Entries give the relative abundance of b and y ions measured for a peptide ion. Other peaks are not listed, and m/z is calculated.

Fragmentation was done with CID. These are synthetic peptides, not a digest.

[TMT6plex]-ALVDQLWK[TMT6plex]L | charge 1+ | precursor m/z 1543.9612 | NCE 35
489.360 | 5% y2
513.360 | 3% b3
628.387 | 25% b4
675.439 | 12% y3
756.445 | 16% b5
788.523 | 7% y4
869.529 | 30% b6
916.582 | 38% y5
1031.609 | 12% y6
1055.609 | 22% b7
1130.677 | 5% y7
1243.761 | 13% y8
1412.867 | 100% b8

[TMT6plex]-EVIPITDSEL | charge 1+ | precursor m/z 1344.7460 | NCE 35
458.281 | 36% b2
564.251 | 1% y5
571.365 | 100% b3
668.418 | 8% b4
774.388 | 29% y7
781.502 | 32% b5
882.550 | 14% b6
887.472 | 9% y8
986.540 | 1% y9
997.577 | 91% b7
1084.609 | 14% b8
1213.651 | 53% b9

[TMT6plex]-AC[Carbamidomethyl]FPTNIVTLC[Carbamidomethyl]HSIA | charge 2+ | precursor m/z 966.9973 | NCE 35
301.207 | 1% b1
427.230 | 7% y4
461.238 | 7% b2
587.261 | 10% y5
608.306 | 28% b3
663.348 | 1% y12(2+)
700.345 | 4% y6
705.359 | 2% b4
736.882 | 2% y13(2+)
801.392 | 16% y7
806.407 | 4% b5
816.897 | 2% y14(2+)
822.415 | 26% b12(2+)
865.931 | 100% b13(2+)
900.461 | 12% y8
920.450 | 13% b6
922.473 | 72% b14(2+)
1033.534 | 19% b7
1127.588 | 1% y10
1132.602 | 35% b8
1233.650 | 20% b9
1325.688 | 8% y12
1346.734 | 20% b10
1472.757 | 4% y13
1506.765 | 27% b11
1632.787 | 2% y14

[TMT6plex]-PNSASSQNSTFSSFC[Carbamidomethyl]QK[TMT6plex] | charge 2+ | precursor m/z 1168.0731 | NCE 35
376.276 | 19% y1
441.266 | 13% b2
504.334 | 15% y2
528.298 | 28% b3
599.335 | 32% b4
664.365 | 48% y3
686.367 | 31% b5
773.399 | 18% b6
781.877 | 2% y11(2+)
811.433 | 29% y4
825.393 | 1% y12(2+)
898.465 | 56% y5
901.458 | 43% b7
904.428 | 3% y14(2+)
947.944 | 2% y15(2+)
985.497 | 100% y6
1004.965 | 2% y16(2+)
1015.501 | 50% b8
1102.533 | 35% b9
1132.566 | 72% y7
1203.580 | 25% b10
1233.614 | 52% y8
1320.646 | 46% y9
1350.649 | 30% b11
1434.688 | 37% y10
1437.681 | 30% b12
1524.713 | 9% b13
1562.747 | 14% y11
1649.779 | 36% y12
1671.781 | 13% b14
1736.811 | 39% y13
1807.848 | 18% y14
1831.812 | 7% b15
1894.880 | 14% y15
1959.870 | 16% b16

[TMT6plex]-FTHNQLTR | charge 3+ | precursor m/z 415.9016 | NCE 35
175.119 | 16% y1
259.158 | 5% y4(2+)
276.167 | 24% y2
308.176 | 82% b3(2+)
316.180 | 30% y5(2+)
365.198 | 100% b4(2+)
377.239 | 19% b1
384.709 | 59% y6(2+)
389.251 | 88% y3
429.227 | 47% b5(2+)
435.233 | 15% y7(2+)
478.286 | 53% b2
485.769 | 16% b6(2+)
517.309 | 83% y4
536.293 | 15% b7(2+)
615.345 | 61% b3
631.352 | 96% y5
729.388 | 5% b4

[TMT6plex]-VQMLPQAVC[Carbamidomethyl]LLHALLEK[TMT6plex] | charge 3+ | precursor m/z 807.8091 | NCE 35
329.239 | 7% b1
376.276 | 47% y1
457.297 | 8% b2
470.295 | 20% y6(2+)
505.318 | 53% y2
526.837 | 11% y7(2+)
583.379 | 27% y8(2+)
588.338 | 11% b3
618.402 | 76% y3
663.394 | 7% y9(2+)
701.422 | 79% b4
712.928 | 11% y10(2+)
731.486 | 100% y4
748.447 | 6% y11(2+)
798.474 | 10% b5
810.452 | 22% b12(2+)
845.970 | 92% b13(2+)
861.003 | 26% y13(2+)
902.512 | 99% b14(2+)
917.545 | 4% y14(2+)
926.533 | 12% b6
939.582 | 66% y6
959.054 | 49% b15(2+)
983.065 | 6% y15(2+)
997.570 | 17% b7
1023.576 | 74% b16(2+)
1047.094 | 4% y16(2+)
1052.667 | 21% y7
1096.639 | 26% b8
1165.751 | 11% y8
1256.669 | 7% b9
1325.781 | 7% y9
1369.753 | 13% b10
1482.837 | 45% b11
1720.998 | 4% y13

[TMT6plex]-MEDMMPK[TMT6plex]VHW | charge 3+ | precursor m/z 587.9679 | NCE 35
205.097 | 3% y1
342.156 | 20% y2
441.224 | 9% y3
448.271 | 42% y5(2+)
490.253 | 5% b2
513.791 | 10% y6(2+)
579.312 | 39% y7(2+)
605.280 | 34% b3
636.825 | 4% y8(2+)
661.340 | 59% b7(2+)
701.346 | 4% y9(2+)
710.874 | 100% b8(2+)
736.321 | 27% b4
779.403 | 26% b9(2+)
798.482 | 2% y4
867.361 | 28% b5
895.535 | 10% y5

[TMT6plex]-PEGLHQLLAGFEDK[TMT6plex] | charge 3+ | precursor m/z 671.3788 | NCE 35
376.276 | 12% y1
382.219 | 7% b5(2+)
446.248 | 73% b6(2+)
456.266 | 3% b2
491.303 | 17% y2
502.790 | 100% b7(2+)
504.782 | 1% y7(2+)
513.287 | 1% b3
559.332 | 53% b8(2+)
561.324 | 2% y8(2+)
594.851 | 76% b9(2+)
620.345 | 28% y3
623.361 | 47% b10(2+)
625.353 | 3% y9(2+)
626.371 | 8% b4
693.883 | 1% y10(2+)
696.896 | 11% b11(2+)
761.417 | 26% b12(2+)
763.430 | 12% b5
767.414 | 21% y4
818.930 | 12% b13(2+)
824.435 | 63% y5
891.489 | 2% b6
895.472 | 40% y6
1004.573 | 2% b7
1008.556 | 12% y7
1121.640 | 4% y8

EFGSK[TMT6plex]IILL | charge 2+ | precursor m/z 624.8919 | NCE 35
245.186 | 19% y2
358.270 | 5% y3
389.718 | 2% b5(2+)
421.172 | 5% b4
446.260 | 21% b6(2+)
471.354 | 5% y4
486.836 | 9% y7(2+)
502.803 | 71% b7(2+)
559.345 | 100% b8(2+)
560.371 | 79% y8(2+)
778.430 | 9% b5
828.612 | 3% y5
891.514 | 18% b6
915.644 | 2% y6
972.665 | 5% y7
1004.598 | 39% b7

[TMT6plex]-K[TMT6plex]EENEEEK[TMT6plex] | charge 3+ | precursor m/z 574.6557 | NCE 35
188.642 | 1% y1(2+)
294.218 | 2% b1(2+)
358.739 | 9% b2(2+)
376.276 | 100% y1
423.260 | 17% b3(2+)
480.282 | 15% b4(2+)
503.748 | 5% y6(2+)
505.318 | 13% y2
544.803 | 36% b5(2+)
568.269 | 45% y7(2+)
587.428 | 3% b1
609.324 | 16% b6(2+)
634.361 | 11% y3
673.846 | 15% b7(2+)
716.471 | 2% b2
763.404 | 4% y4
845.513 | 1% b3
877.446 | 6% y5
1006.489 | 3% y6
1088.599 | 1% b5
1346.684 | 1% b7

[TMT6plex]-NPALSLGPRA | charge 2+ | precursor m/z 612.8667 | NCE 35
300.677 | 1% y6(2+)
343.209 | 6% y3
344.213 | 55% b1
400.230 | 8% y4
441.266 | 4% b2
512.303 | 13% b3
513.314 | 9% y5
568.343 | 32% b9(2+)
600.346 | 9% y6
625.387 | 13% b4
712.419 | 20% b5
713.430 | 12% y7
784.468 | 3% y8
825.503 | 26% b6
881.520 | 100% y9
882.525 | 53% b7
979.577 | 2% b8

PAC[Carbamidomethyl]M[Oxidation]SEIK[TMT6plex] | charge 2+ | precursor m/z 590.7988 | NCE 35
329.128 | 19% b3
376.276 | 100% y1
426.739 | 2% y5(2+)
476.163 | 17% b4
489.360 | 63% y2
506.754 | 67% y6(2+)
542.272 | 8% y7(2+)
563.195 | 14% b5
618.402 | 25% y3
692.238 | 16% b6
705.434 | 57% y4
805.322 | 24% b7
852.470 | 24% y5
1012.500 | 8% y6
1083.538 | 3% y7

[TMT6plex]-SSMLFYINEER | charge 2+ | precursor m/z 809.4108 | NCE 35
304.162 | 41% y2
317.202 | 14% b1
404.234 | 26% b2
433.204 | 5% y3
485.735 | 2% y7(2+)
535.275 | 61% b3
547.247 | 17% y4
607.797 | 1% y9(2+)
648.359 | 87% b4
660.331 | 25% y5
823.394 | 39% y6
958.491 | 100% b6
970.463 | 72% y7
1071.575 | 63% b7
1083.547 | 50% y8
1185.618 | 23% b8
1214.587 | 23% y9
1301.620 | 41% y10
1314.660 | 64% b9
1443.703 | 41% b10